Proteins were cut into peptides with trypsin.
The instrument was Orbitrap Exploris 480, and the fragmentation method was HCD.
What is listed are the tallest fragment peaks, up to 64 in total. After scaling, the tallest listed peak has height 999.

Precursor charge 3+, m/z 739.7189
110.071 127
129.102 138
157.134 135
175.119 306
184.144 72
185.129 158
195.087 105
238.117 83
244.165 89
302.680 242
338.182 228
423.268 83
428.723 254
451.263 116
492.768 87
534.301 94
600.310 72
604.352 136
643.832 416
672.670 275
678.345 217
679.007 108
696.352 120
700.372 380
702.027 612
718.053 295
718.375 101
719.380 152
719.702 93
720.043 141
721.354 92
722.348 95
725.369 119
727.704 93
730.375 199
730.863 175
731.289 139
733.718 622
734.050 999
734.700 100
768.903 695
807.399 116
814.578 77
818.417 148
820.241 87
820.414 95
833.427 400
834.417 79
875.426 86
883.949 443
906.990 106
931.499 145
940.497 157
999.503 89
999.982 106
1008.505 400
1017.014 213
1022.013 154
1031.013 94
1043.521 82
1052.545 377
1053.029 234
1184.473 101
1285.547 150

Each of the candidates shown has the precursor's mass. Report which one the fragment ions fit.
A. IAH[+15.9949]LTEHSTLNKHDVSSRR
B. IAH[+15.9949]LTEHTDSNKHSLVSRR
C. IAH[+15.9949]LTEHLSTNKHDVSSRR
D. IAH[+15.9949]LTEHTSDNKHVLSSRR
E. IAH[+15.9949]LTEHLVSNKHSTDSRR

Option: C; peptide: IAH[+15.9949]LTEHLSTNKHDVSSRR.

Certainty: probable, 90%
Annotated peaks: 734.050 (prec-17^3), 768.903 (y13^2), 733.718 (prec-18^3), 702.027 (y18^3), 883.949 (y15^2), 643.832 (y11^2), 833.427 (y14^2), 1008.505 (y17-17^2), 700.372 (y12^2), 1052.545 (y18^2), 175.119 (y1), 428.723 (y7^2), 302.680 (y5^2), 338.182 (b3), 678.345 (y17^3), 1017.014 (y17^2), 185.129 (b2), 940.497 (y16^2), 1022.013 (b18^2), 719.380 (y6), 818.417 (b7), 931.499 (b8), 604.352 (y5), 157.134 (a2), 110.071 (immonium H), 807.399 (b14^2), 451.263 (b4), 534.301 (b5-18), 492.768 (y8^2), 875.426 (y15-17^2), 423.268 (a4), 1043.521 (y18-18^2), 600.310 (y10^2)